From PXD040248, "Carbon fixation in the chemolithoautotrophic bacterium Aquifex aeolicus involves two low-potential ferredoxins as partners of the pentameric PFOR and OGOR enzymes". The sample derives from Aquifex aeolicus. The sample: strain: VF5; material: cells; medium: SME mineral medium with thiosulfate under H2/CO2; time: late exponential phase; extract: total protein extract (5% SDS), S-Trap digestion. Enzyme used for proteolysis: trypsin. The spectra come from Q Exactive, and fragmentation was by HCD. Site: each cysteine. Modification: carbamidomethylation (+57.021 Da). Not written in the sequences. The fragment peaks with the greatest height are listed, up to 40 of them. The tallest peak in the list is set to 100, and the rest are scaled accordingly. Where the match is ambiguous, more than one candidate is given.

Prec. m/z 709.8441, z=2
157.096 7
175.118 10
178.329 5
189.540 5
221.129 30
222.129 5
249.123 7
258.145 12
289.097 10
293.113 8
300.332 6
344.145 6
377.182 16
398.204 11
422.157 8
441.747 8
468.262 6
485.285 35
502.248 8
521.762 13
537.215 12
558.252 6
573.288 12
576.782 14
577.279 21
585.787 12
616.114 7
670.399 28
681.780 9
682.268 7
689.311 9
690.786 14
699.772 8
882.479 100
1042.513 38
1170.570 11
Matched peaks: 882.479 = y8; 1042.513 = y9; 485.285 = y4; 221.129 = a2; 670.399 = y6; 577.279 = y10-NH3++; 377.182 = b3; 576.782 = y10-H2O++; 521.762 = y9++; 537.215 = b4; 585.787 = y10++; 1170.570 = y10; 398.204 = int PDGK; 289.097 = int QC; 175.118 = y1; 441.747 = y8++; 249.123 = b2; 468.262 = y4-NH3
Putative peptide: TFQCPDGKPVNR, probability 0.99
Mods: only the fixed ones; Error: -2.5 ppm; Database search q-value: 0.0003; From protein: Succinate--CoA ligase [ADP-forming] subunit beta (sucC, O67546); Residues: 83-94; Precursor neutral mass: 1417.674 Da; Order taken from the database: T1-F2, P5-D6, G7-K8, P9-N11